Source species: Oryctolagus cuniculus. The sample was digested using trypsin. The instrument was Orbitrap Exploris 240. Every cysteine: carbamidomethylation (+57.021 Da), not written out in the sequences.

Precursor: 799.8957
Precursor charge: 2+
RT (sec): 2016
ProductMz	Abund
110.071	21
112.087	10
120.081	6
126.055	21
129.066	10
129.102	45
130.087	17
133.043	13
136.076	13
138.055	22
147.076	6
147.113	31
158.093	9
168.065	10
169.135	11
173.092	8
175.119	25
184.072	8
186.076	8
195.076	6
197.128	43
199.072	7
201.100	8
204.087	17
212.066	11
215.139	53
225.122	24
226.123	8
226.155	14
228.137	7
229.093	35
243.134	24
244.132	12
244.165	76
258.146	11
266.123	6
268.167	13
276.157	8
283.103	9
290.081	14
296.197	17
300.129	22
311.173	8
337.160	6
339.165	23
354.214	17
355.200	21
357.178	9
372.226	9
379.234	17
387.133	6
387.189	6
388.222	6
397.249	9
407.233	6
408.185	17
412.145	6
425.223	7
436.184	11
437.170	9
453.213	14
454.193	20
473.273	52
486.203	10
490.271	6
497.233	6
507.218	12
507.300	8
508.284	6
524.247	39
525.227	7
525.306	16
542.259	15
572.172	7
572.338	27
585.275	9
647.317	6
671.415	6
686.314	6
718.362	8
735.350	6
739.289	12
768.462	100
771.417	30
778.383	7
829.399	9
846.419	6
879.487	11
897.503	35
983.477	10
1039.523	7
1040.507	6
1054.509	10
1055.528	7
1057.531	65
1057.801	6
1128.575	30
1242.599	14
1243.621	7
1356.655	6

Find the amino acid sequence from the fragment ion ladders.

The precursor at m/z 799.8957 with charge 2+ has a neutral mass of 1597.777 Da.

Take water plus a proton (19.018) as the start and read the y series from the C-terminus:
y1 147.113: +128.095 = K
y2 244.165: +97.052 = P
y3 372.226: +128.061 = Q
y4 473.273: +101.047 = T
y5 572.338: +99.065 = V
y6 671.415: +99.077 = V
y7 768.462: +97.047 = P
y8 897.503: +129.041 = E
y9 1057.531: +160.028 = C(+57.02)
y10 1128.575: +71.044 = A
y11 1242.599: +114.024 = N
y12 1356.655: +114.056 = N
Interval from the last y ion to the full peptide (MH+): 242.13 = a gap consistent with E + L/I, or K + N

b series, read from the N-terminus, starting from a proton (1.007):
b2 243.134: +242.127 = a gap consistent with E + L/I, or K + N
b3 357.178: +114.044 = N
b5 542.259: +185.081 = a gap consistent with A + N, or G + Q

That gives [242.127]NNACEPVVTQPK; these steps do not settle the rest.

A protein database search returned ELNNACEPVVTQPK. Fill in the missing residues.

The gap of 242.127 is EL, calculated 242.127.
Its calculated mass is 1597.777 Da, and the precursor gives 1597.777.

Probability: 99%
Fragment matches: 768.46 y7 | 244.17 y2 | 1057.53 y9 | 215.14 a2 | 473.27 y4 | 129.10 y1-H2O | 197.13 internal-PV | 524.25 b5-H2O | 897.50 y8 | 229.09 internal-NN | 147.11 y1 | 1128.58 y10 | 572.34 y5 | 225.12 b2-H2O | 243.13 b2 | 339.17 b3-H2O | 300.13 internal-NNA | 355.20 y3-NH3 | 454.19 b4-NH3 | 296.20 internal-PVV | 130.09 y1-NH3 | 354.21 y3-H2O | 525.31 internal-PVVTQ | 542.26 b5 | 226.16 y2-H2O | 1242.60 y11 | 453.21 b4-H2O | 290.08 internal-CE | 133.04 C(cam) immonium | 879.49 y8-H2O | 169.14 internal-PV-CO | 486.20 internal-CEPV | 372.23 y3 | 357.18 b3 | 201.10 internal-NN-CO | 226.12 b2-H2O isotope | 228.14 internal-LN | 1039.52 y9-H2O | 525.23 b5-NH3 | 671.42 y6 | 1040.51 y9-NH3 | 1356.66 y12 | 387.13 internal-CEP